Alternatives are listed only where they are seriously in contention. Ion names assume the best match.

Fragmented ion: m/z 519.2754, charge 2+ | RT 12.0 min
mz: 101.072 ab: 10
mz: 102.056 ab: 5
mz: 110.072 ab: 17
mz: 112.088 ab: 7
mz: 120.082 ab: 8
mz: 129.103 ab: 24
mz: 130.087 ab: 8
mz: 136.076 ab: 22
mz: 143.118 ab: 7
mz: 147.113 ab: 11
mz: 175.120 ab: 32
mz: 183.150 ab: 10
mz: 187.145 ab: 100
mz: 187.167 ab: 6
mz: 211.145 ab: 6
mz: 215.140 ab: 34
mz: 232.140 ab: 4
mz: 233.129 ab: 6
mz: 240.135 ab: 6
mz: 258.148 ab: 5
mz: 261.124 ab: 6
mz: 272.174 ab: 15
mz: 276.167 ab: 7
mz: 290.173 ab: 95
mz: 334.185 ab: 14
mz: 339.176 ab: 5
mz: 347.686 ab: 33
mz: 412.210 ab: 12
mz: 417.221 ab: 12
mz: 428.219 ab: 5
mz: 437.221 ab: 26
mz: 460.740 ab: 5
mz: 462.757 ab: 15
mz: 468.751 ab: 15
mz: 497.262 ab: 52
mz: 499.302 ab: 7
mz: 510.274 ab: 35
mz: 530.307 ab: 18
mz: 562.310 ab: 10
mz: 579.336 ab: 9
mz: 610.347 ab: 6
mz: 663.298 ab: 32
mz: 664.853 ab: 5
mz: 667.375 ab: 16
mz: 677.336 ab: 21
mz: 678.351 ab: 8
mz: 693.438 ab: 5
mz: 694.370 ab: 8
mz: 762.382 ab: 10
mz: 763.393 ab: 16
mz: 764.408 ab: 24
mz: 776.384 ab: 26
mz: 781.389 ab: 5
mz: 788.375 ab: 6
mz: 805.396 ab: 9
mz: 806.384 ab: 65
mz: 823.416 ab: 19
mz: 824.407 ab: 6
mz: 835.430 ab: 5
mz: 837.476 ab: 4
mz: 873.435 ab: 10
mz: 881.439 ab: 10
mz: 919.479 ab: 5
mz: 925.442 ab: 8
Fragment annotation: y1 = 175.120; y2 = 276.167; y4 = 579.336; y4²⁺ = 290.173; y5 = 694.370; y5²⁺ = 347.686; y6 = 823.416; y6²⁺ = 412.210; y7²⁺ = 468.751; b2 = 215.140; b6 = 762.382; y4-NH3 = 562.310; y5-NH3 = 677.336; y5-NH3²⁺ = 339.176; y6-H2O = 805.396; y6-NH3 = 806.384; y7-NH3 = 919.479; a2 = 187.145; p-H2O²⁺ = 510.274; E immonium = 102.056; R-NH3 immonium = 112.088; F immonium = 120.082
Best hit: TLEDFRTR (very high, 99%)
Chemical formula: C44H72N14O15; Precursor mass error: +5.9 ppm; Intensity explained: 52%; Observed mass: 1036.536 Da; Order taken from the database: F5-R6

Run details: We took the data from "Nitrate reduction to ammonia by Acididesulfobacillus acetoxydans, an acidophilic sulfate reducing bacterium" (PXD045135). Source species: Acididesulfobacillus acetoxydans. Experimental condition: strain: DSM 29876; material: cells; medium: anoxic basal medium with glycerol and yeast extract; time: mid-exponential phase; treatment: nitrate as electron acceptor (20 mM nitrate). The protease used was trypsin. Fragmentation: HCD; instrument: Orbitrap Exploris 480.